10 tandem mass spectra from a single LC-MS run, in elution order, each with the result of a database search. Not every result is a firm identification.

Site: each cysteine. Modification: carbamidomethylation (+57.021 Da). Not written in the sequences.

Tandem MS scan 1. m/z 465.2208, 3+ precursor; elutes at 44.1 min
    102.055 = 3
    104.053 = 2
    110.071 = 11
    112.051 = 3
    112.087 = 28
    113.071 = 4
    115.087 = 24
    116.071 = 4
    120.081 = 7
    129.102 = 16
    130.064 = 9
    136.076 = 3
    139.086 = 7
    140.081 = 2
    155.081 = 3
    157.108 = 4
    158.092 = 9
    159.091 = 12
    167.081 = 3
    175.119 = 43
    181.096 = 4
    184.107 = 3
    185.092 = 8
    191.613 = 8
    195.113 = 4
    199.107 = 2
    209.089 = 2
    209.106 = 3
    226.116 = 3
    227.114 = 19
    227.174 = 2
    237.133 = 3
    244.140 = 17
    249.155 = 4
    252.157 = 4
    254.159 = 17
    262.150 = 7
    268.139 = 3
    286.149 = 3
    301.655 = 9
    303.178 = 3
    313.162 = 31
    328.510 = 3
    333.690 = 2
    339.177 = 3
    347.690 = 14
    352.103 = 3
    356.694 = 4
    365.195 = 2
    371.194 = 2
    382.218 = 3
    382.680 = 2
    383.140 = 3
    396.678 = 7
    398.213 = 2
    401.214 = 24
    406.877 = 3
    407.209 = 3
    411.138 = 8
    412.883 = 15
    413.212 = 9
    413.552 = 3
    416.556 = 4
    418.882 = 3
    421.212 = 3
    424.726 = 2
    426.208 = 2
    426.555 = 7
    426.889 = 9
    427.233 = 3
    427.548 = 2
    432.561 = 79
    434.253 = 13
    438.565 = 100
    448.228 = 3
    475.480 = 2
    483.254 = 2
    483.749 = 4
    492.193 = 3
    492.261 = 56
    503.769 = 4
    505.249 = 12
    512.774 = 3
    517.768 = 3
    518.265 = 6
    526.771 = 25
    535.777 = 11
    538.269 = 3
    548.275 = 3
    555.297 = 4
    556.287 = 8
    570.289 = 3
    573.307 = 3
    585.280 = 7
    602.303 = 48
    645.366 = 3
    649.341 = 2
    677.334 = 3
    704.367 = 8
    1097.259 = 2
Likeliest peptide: SRS[Phospho]PQRPGWSR
Conf.: almost certain
Peak assignments: prec-H3PO4³⁺ at 432.561; y8²⁺ at 492.261; y5 at 602.303; y1 at 175.119; b3-H3PO4 at 313.162; R-NH3 immonium at 112.087; y9-H3PO4²⁺ at 526.771; b2-NH3 at 227.114; int RP at 254.159; b2 at 244.140; b6-H3PO4²⁺ at 347.690; W immonium at 159.091; y4 at 505.249; y1-NH3 at 158.092; y5²⁺ at 301.655; b3 at 411.138; y5-NH3 at 585.280; y2 at 262.150; b6²⁺ at 396.678; y1-H2O at 157.108; y8-NH3²⁺ at 483.749; y8³⁺ at 328.510; b5-H3PO4 at 538.269; int PG at 155.081; a3 at 383.140; y3 at 448.228; int PQR at 382.218; b9-H3PO4²⁺ at 517.768; int PQ at 226.116; y6-NH3²⁺ at 371.194; y8-H2O²⁺ at 483.254; b8-H3PO4²⁺ at 424.726

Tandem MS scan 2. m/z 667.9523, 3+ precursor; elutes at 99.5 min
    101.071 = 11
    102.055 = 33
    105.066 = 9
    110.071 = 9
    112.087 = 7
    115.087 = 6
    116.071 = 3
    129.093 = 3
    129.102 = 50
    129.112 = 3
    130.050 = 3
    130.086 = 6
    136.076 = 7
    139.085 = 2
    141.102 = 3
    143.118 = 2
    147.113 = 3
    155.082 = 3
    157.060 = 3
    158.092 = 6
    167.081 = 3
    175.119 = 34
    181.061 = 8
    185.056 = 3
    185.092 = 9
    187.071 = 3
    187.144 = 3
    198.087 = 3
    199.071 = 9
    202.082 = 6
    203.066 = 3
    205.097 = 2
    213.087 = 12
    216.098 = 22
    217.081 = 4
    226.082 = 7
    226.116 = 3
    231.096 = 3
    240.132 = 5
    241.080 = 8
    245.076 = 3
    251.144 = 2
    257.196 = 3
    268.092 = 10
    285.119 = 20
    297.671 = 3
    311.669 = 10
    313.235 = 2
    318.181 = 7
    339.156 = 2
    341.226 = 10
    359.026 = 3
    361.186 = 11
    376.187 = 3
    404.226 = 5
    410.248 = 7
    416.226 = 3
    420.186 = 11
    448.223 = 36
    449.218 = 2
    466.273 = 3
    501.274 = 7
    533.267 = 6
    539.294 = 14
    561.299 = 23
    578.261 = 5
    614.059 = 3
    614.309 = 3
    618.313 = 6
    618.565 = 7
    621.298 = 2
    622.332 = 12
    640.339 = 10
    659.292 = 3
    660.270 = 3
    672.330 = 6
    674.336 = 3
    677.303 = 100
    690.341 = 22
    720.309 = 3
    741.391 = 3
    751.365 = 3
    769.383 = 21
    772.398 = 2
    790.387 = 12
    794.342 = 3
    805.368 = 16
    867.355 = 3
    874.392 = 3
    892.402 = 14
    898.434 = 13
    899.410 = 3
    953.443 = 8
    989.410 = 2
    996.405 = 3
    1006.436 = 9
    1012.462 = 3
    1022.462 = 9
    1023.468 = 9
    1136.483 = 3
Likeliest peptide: RAIS[Phospho]ETEENSDELSGER
Conf.: highly likely
Peak assignments: y1 at 175.119; E immonium at 102.055; y5 at 561.299; y6 at 690.341; y4-NH3²⁺ at 216.098; b7-H3PO4 at 769.383; y7 at 805.368; b5-H3PO4 at 539.294; y8 at 892.402; b8-H3PO4 at 898.434; y3 at 361.186; b3 at 341.226; b6-H3PO4 at 640.339; y9 at 1006.436; b4-H3PO4 at 410.248; R-NH3 immonium at 112.087; y6-H2O at 672.330; y1-NH3 at 158.092; y8-H2O at 874.392; b8 at 996.405; b6-H2O at 720.309; b7 at 867.355; b9-H3PO4 at 1012.462; a1 at 129.112; y9-NH3 at 989.410; a3 at 313.235

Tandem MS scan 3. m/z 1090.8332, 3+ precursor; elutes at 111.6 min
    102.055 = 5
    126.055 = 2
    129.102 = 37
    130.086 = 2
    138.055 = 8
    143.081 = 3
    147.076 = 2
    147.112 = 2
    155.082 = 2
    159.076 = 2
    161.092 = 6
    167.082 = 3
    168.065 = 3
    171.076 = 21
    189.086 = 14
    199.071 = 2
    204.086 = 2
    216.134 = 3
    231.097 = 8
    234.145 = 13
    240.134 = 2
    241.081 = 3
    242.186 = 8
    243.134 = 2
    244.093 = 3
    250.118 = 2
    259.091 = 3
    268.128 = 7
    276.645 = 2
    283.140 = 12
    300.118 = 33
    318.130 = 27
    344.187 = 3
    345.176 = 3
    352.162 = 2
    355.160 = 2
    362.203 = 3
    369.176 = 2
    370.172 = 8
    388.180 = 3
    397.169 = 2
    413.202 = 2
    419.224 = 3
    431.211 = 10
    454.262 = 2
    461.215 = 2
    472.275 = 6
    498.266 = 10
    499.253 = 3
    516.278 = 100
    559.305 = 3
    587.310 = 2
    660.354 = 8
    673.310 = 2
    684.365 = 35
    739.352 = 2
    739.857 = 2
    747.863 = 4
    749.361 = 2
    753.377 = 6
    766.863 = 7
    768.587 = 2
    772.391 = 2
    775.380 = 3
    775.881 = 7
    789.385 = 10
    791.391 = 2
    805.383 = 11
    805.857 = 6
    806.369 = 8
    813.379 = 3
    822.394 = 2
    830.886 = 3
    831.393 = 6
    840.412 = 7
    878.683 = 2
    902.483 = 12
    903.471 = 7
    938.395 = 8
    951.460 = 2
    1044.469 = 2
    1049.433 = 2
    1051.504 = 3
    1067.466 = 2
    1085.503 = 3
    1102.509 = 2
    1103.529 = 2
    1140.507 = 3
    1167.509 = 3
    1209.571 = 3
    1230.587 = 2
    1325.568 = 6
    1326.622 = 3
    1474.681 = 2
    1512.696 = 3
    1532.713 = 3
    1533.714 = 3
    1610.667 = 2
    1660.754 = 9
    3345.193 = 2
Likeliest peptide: STELKTEIKEEEDQPSTSATQSS[Phospho]PAPGQSK
Conf.: highly likely
Peak assignments: y5 at 516.278; y1-H2O at 129.102; y7 at 684.365; b3-H2O at 300.118; b3 at 318.130; b2-H2O at 171.076; b2 at 189.086; y2 at 234.145; int PGQ at 283.140; b8 at 902.483; y5-H2O at 498.266; b4 at 431.211; b7 at 789.385; int LK at 242.186; int PGQS at 370.172; b6 at 660.354; int TE at 231.097; y9 at 938.395; y9-H3PO4 at 840.412; b13²⁺ at 766.863; a2 at 161.092; y16²⁺ at 805.857; int TELK at 472.275; y8-H3PO4 at 753.377; y13 at 1325.568; E immonium at 102.055; y4 at 419.224; y11 at 1167.509; b13+i at 1533.714; int EE-H2O at 241.081; y3-H2O at 344.187; b13 at 1532.713; int SATQ at 388.180; b5 at 559.305; y5-NH3 at 499.253; y3-NH3 at 345.176; b14²⁺ at 830.886; y3 at 362.203; int DQ at 244.093; int EE at 259.091; y2-H2O at 216.134; int EL at 243.134; y10-NH3 at 1049.433; y1-NH3 at 130.086; b14-NH3²⁺ at 822.394; b4-H2O at 413.202; y1 at 147.112; int PG at 155.082; y6 at 587.310; int SA at 159.076

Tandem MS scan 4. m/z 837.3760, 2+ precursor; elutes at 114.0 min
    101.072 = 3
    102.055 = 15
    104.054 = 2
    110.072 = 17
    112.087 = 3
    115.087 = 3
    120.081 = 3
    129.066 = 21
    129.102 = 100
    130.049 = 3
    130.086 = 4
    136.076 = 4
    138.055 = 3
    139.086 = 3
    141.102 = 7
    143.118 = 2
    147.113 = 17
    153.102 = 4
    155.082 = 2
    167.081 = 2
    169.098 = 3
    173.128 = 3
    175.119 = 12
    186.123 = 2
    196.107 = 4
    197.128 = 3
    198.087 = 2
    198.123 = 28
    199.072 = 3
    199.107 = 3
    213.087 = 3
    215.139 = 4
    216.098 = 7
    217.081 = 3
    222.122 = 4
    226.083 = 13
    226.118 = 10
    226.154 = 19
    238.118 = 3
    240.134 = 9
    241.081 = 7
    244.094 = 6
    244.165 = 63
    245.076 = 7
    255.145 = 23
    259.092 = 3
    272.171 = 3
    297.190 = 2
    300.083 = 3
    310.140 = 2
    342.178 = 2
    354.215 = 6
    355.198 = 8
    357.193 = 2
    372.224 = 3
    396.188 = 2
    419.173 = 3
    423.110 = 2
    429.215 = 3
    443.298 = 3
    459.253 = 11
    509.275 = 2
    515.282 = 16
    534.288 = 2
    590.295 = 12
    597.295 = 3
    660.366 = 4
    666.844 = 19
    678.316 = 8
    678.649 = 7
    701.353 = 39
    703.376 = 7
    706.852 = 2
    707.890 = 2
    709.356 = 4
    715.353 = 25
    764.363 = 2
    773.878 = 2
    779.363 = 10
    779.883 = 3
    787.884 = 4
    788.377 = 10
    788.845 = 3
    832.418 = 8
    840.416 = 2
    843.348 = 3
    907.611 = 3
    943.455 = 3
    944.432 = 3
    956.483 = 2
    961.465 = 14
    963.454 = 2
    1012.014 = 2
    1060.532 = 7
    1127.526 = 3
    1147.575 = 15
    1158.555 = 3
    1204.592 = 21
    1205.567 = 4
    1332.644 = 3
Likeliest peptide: SSS[Phospho]KGSVEEIMSQPK
Conf.: about even
Runners-up: S[Phospho]SSKGSVEEIMSQPK - less likely; SS[Phospho]SKGSVEEIMSQPK - less likely
These differ only in where the modification sits.
Peak assignments under the best match: y1-H2O at 129.102; y2 at 244.165; y13-H3PO4²⁺ at 701.353; y11 at 1204.592; y12²⁺ at 666.844; y2-H2O at 226.154; y1 at 147.113; E immonium at 102.055; y10 at 1147.575; y8 at 961.465; y5 at 590.295; y4 at 459.253; y7 at 832.418; y3-NH3 at 355.198; y6 at 703.376; y9 at 1060.532; b3-H3PO4 at 244.094; y3-H2O at 354.215; y1-NH3 at 130.086; Q immonium at 101.072; y3 at 372.224; y8-H2O at 943.455; y8-NH3 at 944.432; M immonium at 104.054

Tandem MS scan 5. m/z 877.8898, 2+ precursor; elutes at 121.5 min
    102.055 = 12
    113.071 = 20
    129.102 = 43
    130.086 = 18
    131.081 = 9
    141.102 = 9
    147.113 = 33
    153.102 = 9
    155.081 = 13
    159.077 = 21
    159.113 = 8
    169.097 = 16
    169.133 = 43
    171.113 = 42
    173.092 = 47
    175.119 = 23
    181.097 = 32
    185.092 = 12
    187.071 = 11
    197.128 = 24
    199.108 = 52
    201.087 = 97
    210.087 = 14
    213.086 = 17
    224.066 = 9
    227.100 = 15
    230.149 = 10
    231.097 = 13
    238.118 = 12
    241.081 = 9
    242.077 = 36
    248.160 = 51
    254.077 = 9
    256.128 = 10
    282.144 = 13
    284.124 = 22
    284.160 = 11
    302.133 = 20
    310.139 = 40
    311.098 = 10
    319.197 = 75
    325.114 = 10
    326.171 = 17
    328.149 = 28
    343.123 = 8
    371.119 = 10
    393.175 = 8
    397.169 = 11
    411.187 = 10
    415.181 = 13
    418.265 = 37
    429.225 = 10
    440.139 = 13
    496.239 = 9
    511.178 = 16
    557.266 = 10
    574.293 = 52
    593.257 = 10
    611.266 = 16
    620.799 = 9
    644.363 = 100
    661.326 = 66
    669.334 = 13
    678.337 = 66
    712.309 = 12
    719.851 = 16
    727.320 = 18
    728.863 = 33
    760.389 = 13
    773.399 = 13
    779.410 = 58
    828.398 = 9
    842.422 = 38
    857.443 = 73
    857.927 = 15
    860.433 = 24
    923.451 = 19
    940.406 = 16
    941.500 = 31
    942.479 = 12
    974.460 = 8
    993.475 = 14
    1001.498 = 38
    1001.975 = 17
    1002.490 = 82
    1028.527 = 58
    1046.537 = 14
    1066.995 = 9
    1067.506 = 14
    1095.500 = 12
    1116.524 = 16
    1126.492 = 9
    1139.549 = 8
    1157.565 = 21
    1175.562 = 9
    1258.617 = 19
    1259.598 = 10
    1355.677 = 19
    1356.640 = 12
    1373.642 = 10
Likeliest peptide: AETPTESVS[Phospho]EPEVATK
Conf.: highly likely
Runners-up: AETPTES[Phospho]VSEPEVATK - less likely
These differ only in where the modification sits.
Peak assignments under the best match: y6 at 644.363; b2 at 201.087; y3 at 319.197; y13-H3PO4²⁺ at 678.337; y10-H3PO4 at 1028.527; y2 at 248.160; a2 at 173.092; y1-H2O at 129.102; int ETP-H2O at 310.139; y8-H3PO4 at 842.422; y4 at 418.265; y14-H3PO4²⁺ at 728.863; y1 at 147.113; y9-H3PO4 at 941.500; int ETP at 328.149; b3-H2O at 284.124; y11-H3PO4 at 1157.565; b3 at 302.133; y12-H3PO4 at 1258.617; y13-H3PO4 at 1355.677; y13²⁺ at 727.320; y1-NH3 at 130.086; int PEV at 326.171; b6-H2O at 611.266; y8 at 940.406; int PTES at 415.181; y7 at 773.399; E immonium at 102.055; y2-H2O at 230.149; y10 at 1126.492

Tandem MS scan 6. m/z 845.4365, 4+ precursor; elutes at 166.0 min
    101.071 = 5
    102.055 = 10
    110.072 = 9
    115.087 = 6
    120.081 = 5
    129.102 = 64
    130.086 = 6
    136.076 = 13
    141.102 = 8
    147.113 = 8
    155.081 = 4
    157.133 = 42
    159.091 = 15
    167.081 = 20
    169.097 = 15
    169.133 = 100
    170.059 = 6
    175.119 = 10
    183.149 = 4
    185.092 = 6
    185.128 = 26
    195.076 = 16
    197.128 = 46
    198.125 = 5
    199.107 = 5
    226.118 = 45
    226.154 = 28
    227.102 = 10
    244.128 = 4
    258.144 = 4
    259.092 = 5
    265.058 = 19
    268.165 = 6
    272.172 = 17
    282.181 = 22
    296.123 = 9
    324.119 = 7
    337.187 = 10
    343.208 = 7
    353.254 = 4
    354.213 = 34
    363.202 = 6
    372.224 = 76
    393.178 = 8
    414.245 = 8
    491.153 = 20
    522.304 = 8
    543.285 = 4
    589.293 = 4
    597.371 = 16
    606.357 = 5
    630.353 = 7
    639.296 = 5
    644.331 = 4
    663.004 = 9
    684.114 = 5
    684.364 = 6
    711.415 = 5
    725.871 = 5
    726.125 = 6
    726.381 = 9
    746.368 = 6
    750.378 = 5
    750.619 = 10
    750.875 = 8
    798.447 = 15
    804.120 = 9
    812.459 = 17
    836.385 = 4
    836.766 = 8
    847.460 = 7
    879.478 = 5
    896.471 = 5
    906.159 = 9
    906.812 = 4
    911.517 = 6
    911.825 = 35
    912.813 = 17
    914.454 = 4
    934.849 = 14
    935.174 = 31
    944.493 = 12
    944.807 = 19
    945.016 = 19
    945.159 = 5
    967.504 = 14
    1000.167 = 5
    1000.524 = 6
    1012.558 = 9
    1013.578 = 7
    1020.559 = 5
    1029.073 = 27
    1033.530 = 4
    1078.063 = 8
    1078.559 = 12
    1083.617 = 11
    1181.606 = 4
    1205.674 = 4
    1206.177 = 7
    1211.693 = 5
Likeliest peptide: LAPVPS[Phospho]PEPQKPAPVS[Phospho]PESVKATLSNPKPQK
Conf.: almost certain
Peak assignments: y3 at 372.224; y1-H2O at 129.102; a2 at 157.133; y3-H2O at 354.213; y20-H3PO4²⁺ at 1029.073; b2 at 185.128; b3 at 282.181; int PS[Phospho]PE at 491.153; y18-H3PO4²⁺ at 945.016; y15²⁺ at 812.459; y5 at 597.371; y7 at 798.447; y20²⁺+i at 1078.559; y10 at 1083.617; E immonium at 102.055; y18³⁺ at 663.004; int PQKPA at 522.304; y20²⁺ at 1078.063; y1 at 147.113; y23³⁺ at 836.766; y23-H3PO4²⁺+i at 1206.177; y1-NH3 at 130.086; y8 at 911.517; int APV at 268.165; y11²⁺ at 606.357; y6 at 711.415; Q immonium at 101.071; y11 at 1211.693; y27³⁺ at 1000.167; y2-NH3 at 258.144; y23-H3PO4²⁺ at 1205.674

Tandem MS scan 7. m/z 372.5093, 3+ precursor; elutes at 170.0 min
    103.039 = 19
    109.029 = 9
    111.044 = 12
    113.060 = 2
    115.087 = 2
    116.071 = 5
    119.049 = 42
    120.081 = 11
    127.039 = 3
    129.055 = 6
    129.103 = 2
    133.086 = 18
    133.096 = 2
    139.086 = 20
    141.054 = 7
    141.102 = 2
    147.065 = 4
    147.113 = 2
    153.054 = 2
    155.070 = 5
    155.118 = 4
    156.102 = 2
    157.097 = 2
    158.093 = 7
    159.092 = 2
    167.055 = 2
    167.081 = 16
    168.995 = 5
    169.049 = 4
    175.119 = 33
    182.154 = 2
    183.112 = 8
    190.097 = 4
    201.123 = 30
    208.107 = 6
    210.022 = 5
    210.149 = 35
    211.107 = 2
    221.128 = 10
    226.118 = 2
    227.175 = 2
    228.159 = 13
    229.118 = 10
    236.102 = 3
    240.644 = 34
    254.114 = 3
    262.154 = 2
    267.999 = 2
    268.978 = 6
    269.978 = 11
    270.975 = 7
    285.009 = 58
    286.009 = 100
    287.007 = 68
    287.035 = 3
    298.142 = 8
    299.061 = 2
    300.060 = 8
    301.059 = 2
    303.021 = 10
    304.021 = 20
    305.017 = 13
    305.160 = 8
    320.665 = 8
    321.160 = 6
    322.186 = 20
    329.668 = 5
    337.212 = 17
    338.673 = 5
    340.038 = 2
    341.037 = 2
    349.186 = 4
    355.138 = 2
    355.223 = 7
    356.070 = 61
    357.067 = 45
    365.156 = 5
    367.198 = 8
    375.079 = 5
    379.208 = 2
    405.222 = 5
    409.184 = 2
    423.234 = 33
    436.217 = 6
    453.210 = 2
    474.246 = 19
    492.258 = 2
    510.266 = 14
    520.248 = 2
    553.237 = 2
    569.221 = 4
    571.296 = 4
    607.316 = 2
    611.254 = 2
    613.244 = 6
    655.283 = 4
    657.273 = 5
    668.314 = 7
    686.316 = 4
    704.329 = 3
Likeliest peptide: IDIS[Phospho]PSTFR
Conf.: almost certain
Peak assignments: y3 at 423.234; y1 at 175.119; a2 at 201.123; y2 at 322.186; y4 at 510.266; F immonium at 120.081; b2 at 229.118; y2-NH3 at 305.160; y1-NH3 at 158.093; y3-H2O at 405.222; y6-H3PO4²⁺ at 338.673; y4-H2O at 492.258; y5 at 607.316; b2-H2O at 211.107

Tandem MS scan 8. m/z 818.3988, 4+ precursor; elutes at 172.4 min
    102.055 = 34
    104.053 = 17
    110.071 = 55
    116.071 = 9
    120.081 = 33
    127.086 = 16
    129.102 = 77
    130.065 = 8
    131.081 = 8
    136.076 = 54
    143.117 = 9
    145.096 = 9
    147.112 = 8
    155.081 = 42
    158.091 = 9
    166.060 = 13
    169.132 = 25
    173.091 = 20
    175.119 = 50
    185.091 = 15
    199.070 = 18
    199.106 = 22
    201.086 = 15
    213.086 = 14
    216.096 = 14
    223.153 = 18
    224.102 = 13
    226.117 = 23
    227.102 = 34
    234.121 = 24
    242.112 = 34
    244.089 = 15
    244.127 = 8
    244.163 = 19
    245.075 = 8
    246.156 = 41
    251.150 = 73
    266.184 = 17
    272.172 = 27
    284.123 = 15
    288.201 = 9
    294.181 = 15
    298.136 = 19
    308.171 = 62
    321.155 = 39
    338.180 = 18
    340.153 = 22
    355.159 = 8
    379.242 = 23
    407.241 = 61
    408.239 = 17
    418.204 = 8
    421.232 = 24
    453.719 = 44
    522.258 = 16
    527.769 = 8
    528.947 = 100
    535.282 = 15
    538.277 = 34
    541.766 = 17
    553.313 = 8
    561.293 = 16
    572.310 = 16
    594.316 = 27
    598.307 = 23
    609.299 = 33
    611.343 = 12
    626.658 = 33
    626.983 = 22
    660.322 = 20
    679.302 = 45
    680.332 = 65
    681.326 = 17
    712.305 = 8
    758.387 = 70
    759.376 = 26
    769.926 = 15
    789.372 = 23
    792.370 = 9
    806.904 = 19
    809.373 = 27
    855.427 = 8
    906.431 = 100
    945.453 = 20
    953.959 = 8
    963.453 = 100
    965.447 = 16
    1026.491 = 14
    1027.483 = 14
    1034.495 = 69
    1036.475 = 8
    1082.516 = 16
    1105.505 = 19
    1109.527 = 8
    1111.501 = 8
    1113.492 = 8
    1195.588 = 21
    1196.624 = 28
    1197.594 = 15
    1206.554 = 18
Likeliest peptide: LHGVPS[Phospho]EGPAHIPPGSPPVSATAAGPEASFEAR
Conf.: more likely than not
Runners-up: LHGVPSEGPAHIPPGS[Phospho]PPVSATAAGPEASFEAR - less likely
These differ only in where the modification sits.
Peak assignments under the best match: y8 at 906.431; y9 at 963.453; b2 at 251.150; b16-H3PO4²⁺ at 758.387; y10 at 1034.495; y6 at 680.332; b3 at 308.171; b4 at 407.241; H immonium at 110.071; y1 at 175.119; y8²⁺ at 453.719; int GP at 155.081; y2 at 246.156; int PE at 227.102; int PGS at 242.112; E immonium at 102.055; y5 at 609.299; F immonium at 120.081; y7 at 809.373; b8-H3PO4 at 759.376; int GPA at 226.117; a4 at 379.242; int PE-CO at 199.106; int AT at 173.091; y9-H2O at 945.453; b17-H3PO4²⁺ at 806.904; a2 at 223.153; int GP-CO at 127.086; int PPV at 294.181; int EGP at 284.123; int SP at 185.091; int EA at 201.086; int PGS-H2O at 224.102; int AT-CO at 145.096; y1-NH3 at 158.091; int EGPA at 355.159; b19²⁺ at 953.959; int ATA at 244.127

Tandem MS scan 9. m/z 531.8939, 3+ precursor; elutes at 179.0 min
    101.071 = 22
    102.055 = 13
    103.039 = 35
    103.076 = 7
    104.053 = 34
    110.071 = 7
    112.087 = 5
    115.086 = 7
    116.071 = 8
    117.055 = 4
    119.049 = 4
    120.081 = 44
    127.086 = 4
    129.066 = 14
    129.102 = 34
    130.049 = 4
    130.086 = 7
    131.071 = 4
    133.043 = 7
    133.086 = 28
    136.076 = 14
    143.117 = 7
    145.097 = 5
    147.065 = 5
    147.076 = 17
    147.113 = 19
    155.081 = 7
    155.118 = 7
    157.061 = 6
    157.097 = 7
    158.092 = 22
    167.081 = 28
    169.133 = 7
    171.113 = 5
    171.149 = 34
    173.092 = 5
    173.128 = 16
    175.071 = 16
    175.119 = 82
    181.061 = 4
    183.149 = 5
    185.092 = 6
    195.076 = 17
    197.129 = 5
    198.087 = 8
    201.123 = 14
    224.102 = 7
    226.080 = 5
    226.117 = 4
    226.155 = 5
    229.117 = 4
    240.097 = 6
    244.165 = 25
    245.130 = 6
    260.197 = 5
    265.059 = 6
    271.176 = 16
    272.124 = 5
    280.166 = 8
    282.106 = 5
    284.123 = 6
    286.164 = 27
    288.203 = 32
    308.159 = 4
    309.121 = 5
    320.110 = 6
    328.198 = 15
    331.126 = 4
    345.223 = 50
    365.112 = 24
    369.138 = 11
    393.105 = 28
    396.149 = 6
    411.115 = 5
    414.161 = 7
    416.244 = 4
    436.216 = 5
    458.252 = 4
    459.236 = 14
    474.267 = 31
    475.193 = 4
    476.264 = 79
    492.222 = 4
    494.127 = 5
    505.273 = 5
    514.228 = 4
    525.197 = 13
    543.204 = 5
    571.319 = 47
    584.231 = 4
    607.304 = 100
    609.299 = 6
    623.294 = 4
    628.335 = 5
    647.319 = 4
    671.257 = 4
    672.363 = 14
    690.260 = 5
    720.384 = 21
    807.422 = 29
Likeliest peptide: SSSS[Phospho]TEQSLMMGLR
Conf.: less likely
Runners-up: SSS[Phospho]STEQSLMMGLR - less likely; SSSST[Phospho]EQSLMMGLR - less likely; SS[Phospho]SSTEQSLMMGLR - less likely
These differ only in where the modification sits.
Peak assignments under the best match: y5 at 607.304; y1 at 175.119; y4 at 476.264; y3 at 345.223; M immonium at 104.053; y2 at 288.203; y7 at 807.422; Q immonium at 101.071; y1-NH3 at 158.092; y6 at 720.384; a2 at 147.076; y2-NH3 at 271.176; b2 at 175.071; y3-NH3 at 328.198; y4-NH3 at 459.236; E immonium at 102.055; b2-H2O at 157.061; int MMG at 320.110; R-NH3 immonium at 112.087; y4-H2O at 458.252; b4-H3PO4 at 331.126

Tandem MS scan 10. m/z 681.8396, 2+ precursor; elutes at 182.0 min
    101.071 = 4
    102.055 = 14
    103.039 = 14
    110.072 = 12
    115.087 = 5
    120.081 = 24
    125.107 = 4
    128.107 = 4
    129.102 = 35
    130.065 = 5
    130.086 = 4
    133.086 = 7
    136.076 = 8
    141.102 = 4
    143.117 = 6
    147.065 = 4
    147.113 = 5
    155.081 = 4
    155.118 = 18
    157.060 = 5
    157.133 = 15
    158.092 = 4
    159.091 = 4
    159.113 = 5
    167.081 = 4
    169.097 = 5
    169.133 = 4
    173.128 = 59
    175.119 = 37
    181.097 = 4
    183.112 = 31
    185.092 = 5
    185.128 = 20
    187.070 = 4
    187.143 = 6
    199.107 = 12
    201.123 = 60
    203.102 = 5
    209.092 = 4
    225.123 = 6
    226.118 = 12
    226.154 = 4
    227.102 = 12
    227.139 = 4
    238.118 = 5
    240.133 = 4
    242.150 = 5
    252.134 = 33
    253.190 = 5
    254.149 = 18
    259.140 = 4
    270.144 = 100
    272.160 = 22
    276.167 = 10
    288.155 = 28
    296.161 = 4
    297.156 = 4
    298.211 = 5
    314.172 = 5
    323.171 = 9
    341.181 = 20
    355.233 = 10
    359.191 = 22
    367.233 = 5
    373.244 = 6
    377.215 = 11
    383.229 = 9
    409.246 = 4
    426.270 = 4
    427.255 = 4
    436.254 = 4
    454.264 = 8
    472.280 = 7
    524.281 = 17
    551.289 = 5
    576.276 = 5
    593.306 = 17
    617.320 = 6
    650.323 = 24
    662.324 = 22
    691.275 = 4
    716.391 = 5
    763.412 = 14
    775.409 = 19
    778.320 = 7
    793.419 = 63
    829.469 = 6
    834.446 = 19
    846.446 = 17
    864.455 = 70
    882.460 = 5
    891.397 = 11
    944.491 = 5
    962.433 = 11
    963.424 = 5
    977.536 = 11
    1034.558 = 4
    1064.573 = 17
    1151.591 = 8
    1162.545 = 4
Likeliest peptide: LSSLALSS[Phospho]FTTR
Conf.: almost certain
Peak assignments: b3-H2O at 270.144; y8-H3PO4 at 864.455; y7-H3PO4 at 793.419; b2 at 201.123; a2 at 173.128; y1 at 175.119; b2-H2O at 183.112; b3 at 288.155; F immonium at 120.081; int SLA at 272.160; int SSLA at 359.191; int LA at 185.128; int SLA-H2O at 254.149; y5-H3PO4 at 593.306; y4 at 524.281; y10-H3PO4 at 1064.573; int LA-CO at 157.133; y9-H3PO4 at 977.536; y7 at 891.397; y8 at 962.433; y3 at 377.215; y2 at 276.167; b4-H2O at 383.229; b5-H2O at 454.264; b5 at 472.280; y6 at 778.320; int TT-H2O at 185.092; int TT at 203.102; int LAL at 298.211; y5 at 691.275; y1-NH3 at 158.092; y2-NH3 at 259.140; y10 at 1162.545

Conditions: The sample was sourced from Homo sapiens. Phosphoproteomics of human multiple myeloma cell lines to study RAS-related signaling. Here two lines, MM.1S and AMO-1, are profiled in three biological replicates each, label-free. Sample conditions: health: multiple myeloma; strain: AMO-1; extract: phosphopeptide enrichment (Fe3+-IMAC). The protein sample was treated with trypsin for digestion. Instrument: Q Exactive Plus (fragmentation by HCD).